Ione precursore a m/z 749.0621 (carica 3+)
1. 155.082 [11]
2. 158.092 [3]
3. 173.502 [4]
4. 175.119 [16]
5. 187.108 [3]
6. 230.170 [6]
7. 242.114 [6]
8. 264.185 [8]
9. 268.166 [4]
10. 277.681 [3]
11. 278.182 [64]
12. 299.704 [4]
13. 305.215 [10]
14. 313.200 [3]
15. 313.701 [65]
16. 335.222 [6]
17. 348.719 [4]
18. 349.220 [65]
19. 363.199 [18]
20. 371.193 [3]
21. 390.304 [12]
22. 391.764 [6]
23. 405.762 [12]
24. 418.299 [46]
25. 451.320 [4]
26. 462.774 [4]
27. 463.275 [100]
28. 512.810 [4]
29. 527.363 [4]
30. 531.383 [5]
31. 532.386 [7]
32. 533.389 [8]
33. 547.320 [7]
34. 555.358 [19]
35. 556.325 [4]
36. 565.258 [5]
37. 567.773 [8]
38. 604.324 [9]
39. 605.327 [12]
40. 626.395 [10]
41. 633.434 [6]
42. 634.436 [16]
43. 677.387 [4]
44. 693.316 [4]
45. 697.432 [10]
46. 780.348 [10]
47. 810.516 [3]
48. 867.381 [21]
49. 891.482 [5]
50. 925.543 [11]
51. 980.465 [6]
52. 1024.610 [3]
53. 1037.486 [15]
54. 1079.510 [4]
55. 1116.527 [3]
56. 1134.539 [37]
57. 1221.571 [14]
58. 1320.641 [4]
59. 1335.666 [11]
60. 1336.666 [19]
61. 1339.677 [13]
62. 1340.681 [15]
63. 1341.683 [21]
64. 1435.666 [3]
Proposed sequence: [TMTpro]-LHAALDVSPGLSSQSDTSR [99%]
Formula: C88[13C]7H158N26[15N]2O34; Monoisotopic mass: 2244.1671 Da; Explained intensity: 76%; Bonds covered: 16 of 18; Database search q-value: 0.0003; Observed mass: 2244.164 Da
Fragment annotation: [(155.082, "int. PG"), (158.092, "y1-NH3"), (175.119, "y1"), (187.108, "int. VS"), (242.114, "int. SPG"), (268.166, "int. PGL"), (278.182, "b2^2"), (305.215, "cleaved tag"), (313.701, "b3^2"), (349.220, "b4^2"), (363.199, "y3"), (371.193, "int. AALD"), (390.304, "a1"), (405.762, "b5^2"), (418.299, "b1"), (463.275, "b6^2"), (512.810, "b7^2"), (527.363, "a2"), (547.320, "b8-H2O^2"), (555.358, "b2"), (556.325, "b8^2"), (565.258, "y5"), (567.773, "y11^2"), (626.395, "b3"), (693.316, "y6"), (697.432, "b4"), (780.348, "y7"), (810.516, "b5"), (867.381, "y8"), (925.543, "b6"), (980.465, "y9"), (1024.610, "b7"), (1037.486, "y10"), (1116.527, "y11-H2O"), (1134.539, "y11"), (1221.571, "y12"), (1320.641, "y13"), (1435.666, "y14")]

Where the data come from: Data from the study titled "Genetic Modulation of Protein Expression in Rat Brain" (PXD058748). Sampled organism(s): Rattus norvegicus. Sample details: material: whole brain. Digestion: trypsin. The fragmentation method was HCD, and the measurements were made on Orbitrap Fusion.